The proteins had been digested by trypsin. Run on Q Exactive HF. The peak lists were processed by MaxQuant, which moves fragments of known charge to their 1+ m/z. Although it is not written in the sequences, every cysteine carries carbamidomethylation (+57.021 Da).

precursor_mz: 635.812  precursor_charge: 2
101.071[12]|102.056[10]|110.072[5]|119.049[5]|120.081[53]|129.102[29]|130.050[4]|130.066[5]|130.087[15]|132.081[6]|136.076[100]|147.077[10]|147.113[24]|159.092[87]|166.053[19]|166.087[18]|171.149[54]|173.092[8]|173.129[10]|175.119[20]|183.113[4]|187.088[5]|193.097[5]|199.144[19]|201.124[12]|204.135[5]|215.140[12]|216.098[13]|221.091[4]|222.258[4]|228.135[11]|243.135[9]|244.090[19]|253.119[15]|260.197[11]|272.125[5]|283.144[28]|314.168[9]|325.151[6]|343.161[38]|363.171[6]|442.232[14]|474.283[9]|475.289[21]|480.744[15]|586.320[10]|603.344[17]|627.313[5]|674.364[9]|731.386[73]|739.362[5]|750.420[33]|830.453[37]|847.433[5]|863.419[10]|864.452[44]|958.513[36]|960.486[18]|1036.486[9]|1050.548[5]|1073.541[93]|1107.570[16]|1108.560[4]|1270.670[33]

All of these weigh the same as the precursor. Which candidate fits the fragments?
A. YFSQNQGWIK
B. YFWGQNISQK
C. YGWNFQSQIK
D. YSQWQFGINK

Option C. The b and y ions that match come to 5 for A, 5 for B, 9 for C and 2 for D.

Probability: 0.99
Peak annotations: 101.071 [immonium Q], 120.081 [immonium F], 129.102 [y1-H2O], 130.087 [y1-NH3], 136.076 [immonium Y], 147.113 [y1], 159.092 [immonium W], 193.097 [a2], 221.091 [b2], 260.197 [y2], 475.289 [y4], 586.320 [y5-NH3], 603.344 [y5], 627.313 [precursor-NH3²⁺], 750.420 [y6], 847.433 [y7-NH3], 864.452 [y7], 1050.548 [y8], 1107.570 [y9]